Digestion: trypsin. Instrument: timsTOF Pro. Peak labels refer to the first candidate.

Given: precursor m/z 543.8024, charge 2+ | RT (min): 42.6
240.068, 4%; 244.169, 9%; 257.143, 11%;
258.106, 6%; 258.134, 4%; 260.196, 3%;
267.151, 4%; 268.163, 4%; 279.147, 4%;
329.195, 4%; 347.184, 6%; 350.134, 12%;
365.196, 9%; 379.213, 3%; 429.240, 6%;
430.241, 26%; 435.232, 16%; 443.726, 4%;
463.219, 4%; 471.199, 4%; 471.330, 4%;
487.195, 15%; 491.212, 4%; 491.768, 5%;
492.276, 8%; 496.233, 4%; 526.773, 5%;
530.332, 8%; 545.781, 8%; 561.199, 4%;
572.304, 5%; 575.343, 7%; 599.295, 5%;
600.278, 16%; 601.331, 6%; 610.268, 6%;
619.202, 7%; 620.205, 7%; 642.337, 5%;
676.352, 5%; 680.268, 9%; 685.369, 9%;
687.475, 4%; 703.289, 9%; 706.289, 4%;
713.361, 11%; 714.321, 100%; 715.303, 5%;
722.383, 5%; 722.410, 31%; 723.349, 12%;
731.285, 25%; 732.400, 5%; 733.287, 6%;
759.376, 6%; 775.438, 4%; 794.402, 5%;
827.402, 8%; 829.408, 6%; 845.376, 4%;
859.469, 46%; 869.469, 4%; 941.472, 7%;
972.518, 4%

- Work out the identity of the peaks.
  260.196 y2
347.184 b3-18
350.134 internal FSD
365.196 b3
430.241 y7^2
463.219 internal FSDI
487.195 internal HFSD
575.343 y5
599.295 b5
714.321 b6
722.410 y6
827.402 b7
859.469 y7

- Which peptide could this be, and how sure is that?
  NIHFSDIIK (prob. 0.99)

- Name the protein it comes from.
  Gamma-aminobutyric acid receptor subunit beta (EDS130_LOCUS11143, A0A814BGT2, Adineta ricciae), residues 256 to 264; it is shared, with other genes numbering 9.